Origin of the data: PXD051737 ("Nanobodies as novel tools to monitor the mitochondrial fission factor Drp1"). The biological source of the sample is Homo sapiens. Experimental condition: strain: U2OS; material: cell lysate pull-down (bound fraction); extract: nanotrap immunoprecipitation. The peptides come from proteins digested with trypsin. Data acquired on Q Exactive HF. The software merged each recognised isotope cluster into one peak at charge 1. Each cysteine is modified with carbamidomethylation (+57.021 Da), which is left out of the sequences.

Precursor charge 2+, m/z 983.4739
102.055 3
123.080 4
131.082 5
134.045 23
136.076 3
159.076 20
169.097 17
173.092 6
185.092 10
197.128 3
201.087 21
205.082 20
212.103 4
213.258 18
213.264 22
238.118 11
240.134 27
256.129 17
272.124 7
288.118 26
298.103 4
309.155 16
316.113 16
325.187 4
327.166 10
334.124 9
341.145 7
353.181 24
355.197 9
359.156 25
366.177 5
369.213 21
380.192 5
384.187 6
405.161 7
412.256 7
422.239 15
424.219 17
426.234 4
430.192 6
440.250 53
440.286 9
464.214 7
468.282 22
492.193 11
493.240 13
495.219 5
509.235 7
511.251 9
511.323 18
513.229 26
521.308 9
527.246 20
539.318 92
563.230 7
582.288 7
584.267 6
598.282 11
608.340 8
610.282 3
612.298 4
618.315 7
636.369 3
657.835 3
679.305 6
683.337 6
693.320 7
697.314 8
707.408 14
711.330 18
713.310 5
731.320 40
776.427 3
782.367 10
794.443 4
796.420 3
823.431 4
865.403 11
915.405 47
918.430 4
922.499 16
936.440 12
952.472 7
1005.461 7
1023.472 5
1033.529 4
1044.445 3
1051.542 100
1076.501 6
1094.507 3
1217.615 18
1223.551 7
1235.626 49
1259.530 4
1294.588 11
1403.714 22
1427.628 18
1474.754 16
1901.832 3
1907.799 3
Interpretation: VPSALAPASQEPSPAASAEAD, high
Chemical formula: C83H132N22O33
Mass error: +0.3 ppm
Matched intensity: 75%
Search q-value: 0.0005
Protein: Dynamin-1-like protein (DNM1L, O00429)
Position in protein: 536-556
Organism: Homo sapiens
Cleavage: one end was not made by the enzyme
Residues whose order the peaks leave open: V1-P2, S3-A4, P12-S13, P14-A15
Peak assignments: imm. E 102.055, int(SA-CO) 131.082, y1 134.045, int(SA) 159.076, int(AP) 169.097, int(AE-CO) 173.092, int(PS) 185.092, b2 197.128, int(AE) 201.087, y2 205.082, int(PSA-H2O) 238.118, int(APA) 240.134, int(PSA) 256.129, int(AEA) 272.124, int(SAE) 288.118, y3-H2O 316.113, int(APAS) 327.166, y3 334.124, int(PSPA) 353.181, b4 355.197, int(ASAE) 359.156, int(PSAL) 369.213, int(PASQ) 384.187, y4 405.161, int(PSPAA) 424.219, int(PSALA) 440.250, a5 440.286, b5 468.282, y5 492.193, int(PSPAAS) 511.251, a6 511.323, int(PASQE) 513.229, b6-H2O 521.308, int(PAASAE) 527.246, b6 539.318, y6 563.230, int(PASQEP) 610.282, b7 636.369, b8 707.408, y8-H2O 713.310, y8 731.320, b9-H2O 776.427, b9 794.443, y10 915.405, b10 922.499, b11-H2O 1033.529, y11 1044.445, b11 1051.542, b13-H2O 1217.615, b13 1235.626, y13 1259.530, b15 1403.714, y15 1427.628, b16 1474.754